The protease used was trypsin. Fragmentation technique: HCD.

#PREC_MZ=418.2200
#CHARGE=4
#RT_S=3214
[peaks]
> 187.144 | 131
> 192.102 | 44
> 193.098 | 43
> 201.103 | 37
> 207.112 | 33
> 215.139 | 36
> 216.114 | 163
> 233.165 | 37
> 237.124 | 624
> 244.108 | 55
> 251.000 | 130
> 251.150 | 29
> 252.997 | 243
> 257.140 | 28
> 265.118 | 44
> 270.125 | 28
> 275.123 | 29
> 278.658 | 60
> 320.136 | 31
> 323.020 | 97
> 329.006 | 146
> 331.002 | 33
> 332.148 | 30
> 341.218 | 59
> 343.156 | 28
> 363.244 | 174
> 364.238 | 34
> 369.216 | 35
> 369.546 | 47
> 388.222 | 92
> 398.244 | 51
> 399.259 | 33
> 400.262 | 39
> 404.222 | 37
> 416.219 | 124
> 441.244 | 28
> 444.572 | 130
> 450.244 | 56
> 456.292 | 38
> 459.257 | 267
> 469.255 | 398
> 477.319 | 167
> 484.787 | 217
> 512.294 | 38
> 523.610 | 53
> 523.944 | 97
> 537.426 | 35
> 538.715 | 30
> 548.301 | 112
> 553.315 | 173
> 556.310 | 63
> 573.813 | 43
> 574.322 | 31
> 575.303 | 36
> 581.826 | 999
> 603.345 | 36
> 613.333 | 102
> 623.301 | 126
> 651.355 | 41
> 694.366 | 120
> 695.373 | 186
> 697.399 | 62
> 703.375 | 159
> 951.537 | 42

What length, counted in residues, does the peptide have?
14 residues.

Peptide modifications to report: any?
No reportable modification.

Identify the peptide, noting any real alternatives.
TYGWGHNELRPIAR
Probability correct: 0.99

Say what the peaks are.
{"internal-GW-CO": 216.114, "a2": 237.124, "internal-GW": 244.108, "b2": 265.118, "y6^2": 363.244, "y9^3": 369.216, "y10^3": 388.222, "y11^3": 450.244, "y4": 456.292, "y12^3": 469.255, "y8^2": 484.787, "y13^3": 523.610, "y13^3 iso1": 523.944, "y9^2": 553.315, "y10^2": 581.826, "y12-H2O^2": 694.366, "y12^2": 703.375, "y8-NH3": 951.537}

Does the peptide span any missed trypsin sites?
Zero.